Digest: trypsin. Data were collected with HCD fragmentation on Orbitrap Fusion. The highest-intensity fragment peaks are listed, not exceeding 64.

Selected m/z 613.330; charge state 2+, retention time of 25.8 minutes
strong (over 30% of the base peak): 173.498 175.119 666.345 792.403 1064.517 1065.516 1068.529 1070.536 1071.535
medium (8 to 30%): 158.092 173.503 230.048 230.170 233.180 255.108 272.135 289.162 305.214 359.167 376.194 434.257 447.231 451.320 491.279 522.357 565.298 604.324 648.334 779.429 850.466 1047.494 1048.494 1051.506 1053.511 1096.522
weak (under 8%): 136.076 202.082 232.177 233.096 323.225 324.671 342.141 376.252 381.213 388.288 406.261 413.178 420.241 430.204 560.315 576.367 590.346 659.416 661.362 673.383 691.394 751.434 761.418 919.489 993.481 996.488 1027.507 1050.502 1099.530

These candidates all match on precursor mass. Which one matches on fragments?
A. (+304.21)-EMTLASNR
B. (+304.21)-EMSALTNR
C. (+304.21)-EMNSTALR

Answer A: (+304.21)-EMTLASNR.

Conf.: very strong, 99%
Matched peaks: y1 +R at 175.119, y2 +N at 289.162, y3 +S at 376.194, y4 +A at 447.231, y5 +L at 560.315, y6 +T at 661.362, y7 +M at 792.403, b1 +(+304.21)-E at 434.257, b2 +M at 565.298, b3 +T at 666.345, b4 +L at 779.429, b5 +A at 850.466, y1-NH3 at 158.092, y2-NH3 at 272.135, y3-NH3 at 359.167, y4-NH3 at 430.204, b3-H2O at 648.334, b4-H2O at 761.418, b6-H2O at 919.489, a1 at 406.261, a4 at 751.434, precursor-H2O^2+ at 604.324, cleaved tag at 305.214